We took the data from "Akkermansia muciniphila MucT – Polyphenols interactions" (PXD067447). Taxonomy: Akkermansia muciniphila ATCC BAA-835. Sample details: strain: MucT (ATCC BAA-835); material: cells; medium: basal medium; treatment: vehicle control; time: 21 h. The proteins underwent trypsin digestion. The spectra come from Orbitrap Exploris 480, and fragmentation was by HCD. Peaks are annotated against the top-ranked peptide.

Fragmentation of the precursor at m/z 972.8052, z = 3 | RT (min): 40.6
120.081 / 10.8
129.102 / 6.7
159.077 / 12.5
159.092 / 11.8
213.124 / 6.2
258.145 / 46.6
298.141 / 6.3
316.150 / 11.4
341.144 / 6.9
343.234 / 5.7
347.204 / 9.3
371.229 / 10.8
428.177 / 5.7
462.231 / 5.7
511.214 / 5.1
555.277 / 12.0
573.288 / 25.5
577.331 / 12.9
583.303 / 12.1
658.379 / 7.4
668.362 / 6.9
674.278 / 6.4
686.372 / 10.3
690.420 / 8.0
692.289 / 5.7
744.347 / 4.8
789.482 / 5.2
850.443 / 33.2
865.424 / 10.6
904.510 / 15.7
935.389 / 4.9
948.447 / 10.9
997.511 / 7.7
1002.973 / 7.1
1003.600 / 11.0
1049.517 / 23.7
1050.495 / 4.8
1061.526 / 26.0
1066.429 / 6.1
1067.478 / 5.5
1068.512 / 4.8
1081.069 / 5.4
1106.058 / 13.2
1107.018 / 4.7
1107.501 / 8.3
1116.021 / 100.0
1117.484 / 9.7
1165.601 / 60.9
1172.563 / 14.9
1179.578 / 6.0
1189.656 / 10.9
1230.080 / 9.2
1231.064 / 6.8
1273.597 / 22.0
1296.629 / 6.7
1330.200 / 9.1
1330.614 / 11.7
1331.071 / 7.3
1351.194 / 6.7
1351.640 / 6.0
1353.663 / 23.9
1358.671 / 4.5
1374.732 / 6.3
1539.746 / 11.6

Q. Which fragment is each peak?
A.
m/z 1116.021: y19^2+
m/z 1165.601: y10
m/z 258.145: b3
m/z 850.443: y7
m/z 573.288: b6
m/z 1353.663: y12
m/z 1273.597: y22^2+
m/z 1172.563: y20^2+
m/z 159.077: b2
m/z 583.303: y10^2+
m/z 555.277: b6-18
m/z 159.092: immonium W
m/z 1539.746: y13
m/z 316.150: int. LSD
m/z 371.229: b4
m/z 120.081: immonium F
m/z 686.372: b7
m/z 347.204: y3
m/z 1230.080: y21^2+
m/z 1107.501: y19-17^2+
m/z 997.511: y8
m/z 658.379: a7
m/z 1002.973: y17^2+
m/z 668.362: b7-18
m/z 341.144: int. PEN
m/z 1296.629: y11
m/z 298.141: int. LSD-18
m/z 692.289: int. PENSTY
m/z 428.177: int. PENS
m/z 343.234: a4
m/z 462.231: y4
m/z 1107.018: y19-18^2+

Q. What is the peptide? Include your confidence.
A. TGVLSDIPENSTYWGMPAFPYKDATR (high)
Probable second peptide in the scan: EFRVEASELPAEGAKDPGVDLFSAGQWVDVIGTSKGK/4 at m/z 973.25, with y6 577.331, y7 690.420, y8 789.482, y9 904.510, b8 948.447, b9 1061.526, y11 1189.656, y13 1374.732